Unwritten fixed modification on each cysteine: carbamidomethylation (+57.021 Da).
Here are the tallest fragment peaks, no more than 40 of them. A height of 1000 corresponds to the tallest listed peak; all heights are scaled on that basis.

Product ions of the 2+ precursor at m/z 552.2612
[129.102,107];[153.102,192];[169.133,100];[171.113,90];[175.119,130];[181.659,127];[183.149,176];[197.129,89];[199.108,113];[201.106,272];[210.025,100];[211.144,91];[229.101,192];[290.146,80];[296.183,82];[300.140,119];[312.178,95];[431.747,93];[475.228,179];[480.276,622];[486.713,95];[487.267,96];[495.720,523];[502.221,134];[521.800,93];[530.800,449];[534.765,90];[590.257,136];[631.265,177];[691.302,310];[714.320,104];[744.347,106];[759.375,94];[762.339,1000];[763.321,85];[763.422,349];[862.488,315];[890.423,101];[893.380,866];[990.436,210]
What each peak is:
762.339 y7
893.380 y8
495.720 y9^2
691.302 y6
201.106 PM-CO internal
990.436 y9
229.101 PM internal
475.228 y4
183.149 a2
590.257 y5
175.119 y1
300.140 PMA internal
486.713 y9-H2O^2
211.144 b2
Best hit: LPMATDENGR
Est. probability: 99%
Other possibilities: nothing close
PTMs: none; Molecular formula: C44H74N14O17S; Monoisotopic mass: 1102.5077 Da; Error: +0.1 ppm; Bond coverage: 7 of 9; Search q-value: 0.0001; Source protein: Protein translocase subunit SecA 2 (secA2, P9WGP3); Residues: 605-614; Precursor neutral mass: 1102.508 Da; Order not shown by the fragments: E7-G9

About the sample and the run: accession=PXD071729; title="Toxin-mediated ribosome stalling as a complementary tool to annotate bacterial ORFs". Sampled organism(s): Mycobacterium tuberculosis H37Rv. Digest: trypsin. The peptides were measured on Orbitrap Eclipse.